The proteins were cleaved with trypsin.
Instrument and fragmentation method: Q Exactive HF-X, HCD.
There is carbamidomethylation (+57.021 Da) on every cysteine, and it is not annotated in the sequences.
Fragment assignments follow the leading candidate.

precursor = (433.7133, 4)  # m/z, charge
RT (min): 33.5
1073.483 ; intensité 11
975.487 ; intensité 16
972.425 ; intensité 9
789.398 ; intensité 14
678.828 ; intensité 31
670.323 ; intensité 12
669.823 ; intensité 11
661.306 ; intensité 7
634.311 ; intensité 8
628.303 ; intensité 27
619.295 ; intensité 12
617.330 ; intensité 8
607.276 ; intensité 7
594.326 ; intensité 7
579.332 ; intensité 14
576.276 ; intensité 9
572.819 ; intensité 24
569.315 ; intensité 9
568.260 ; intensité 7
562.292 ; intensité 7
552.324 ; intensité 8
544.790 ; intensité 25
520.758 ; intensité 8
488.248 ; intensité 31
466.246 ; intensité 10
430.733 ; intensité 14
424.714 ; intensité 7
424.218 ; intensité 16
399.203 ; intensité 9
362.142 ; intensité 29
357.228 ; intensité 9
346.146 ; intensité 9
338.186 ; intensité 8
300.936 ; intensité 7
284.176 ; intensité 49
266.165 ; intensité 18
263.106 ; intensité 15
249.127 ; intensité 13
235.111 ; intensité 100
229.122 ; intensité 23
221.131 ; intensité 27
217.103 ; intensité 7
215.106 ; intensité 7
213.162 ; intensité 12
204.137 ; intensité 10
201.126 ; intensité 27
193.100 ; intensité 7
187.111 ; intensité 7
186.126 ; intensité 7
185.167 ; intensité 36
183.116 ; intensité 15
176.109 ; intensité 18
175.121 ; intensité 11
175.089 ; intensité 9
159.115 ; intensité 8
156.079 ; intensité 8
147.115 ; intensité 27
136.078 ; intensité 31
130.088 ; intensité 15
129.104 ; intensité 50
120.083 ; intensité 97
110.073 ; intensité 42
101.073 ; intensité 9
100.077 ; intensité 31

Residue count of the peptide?
Length: 15 residues.

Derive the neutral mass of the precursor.
1730.824 Da, obtained as 4 × (m/z − 1.00728).

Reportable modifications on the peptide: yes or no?
No modifications to list.

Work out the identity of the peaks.
147.115 y1 +K
284.176 y2 +H
399.203 y3 +D
569.315 y5 +AV
789.398 y7 +GY
520.758 y9(2+) +NH
628.303 y11(2+) +SQ
678.828 y12(2+) +T
229.122 b2 +ID
129.104 y1-H2O
130.088 y1-NH3
266.165 y2-H2O
576.276 y10-NH3(2+)
619.295 y11-H2O(2+)
669.823 y12-H2O(2+)
201.126 a2
101.073 imm. Q
110.073 imm. H
120.083 imm. F
136.078 imm. Y
670.323 y12-H2O(2+) 13C

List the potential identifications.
{"IDFTSQNHGYAVDHK": 0.99}

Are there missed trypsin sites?
No missed sites.

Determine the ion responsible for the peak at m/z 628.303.
Assignment for m/z 628.303: y11(2+), i.e. the last 11 residues (SQNHGYAVDHK), charge 2+.

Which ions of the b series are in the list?
b2.

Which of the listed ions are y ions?
y1, y2, y3, y5, y7, y9, y11 and y12.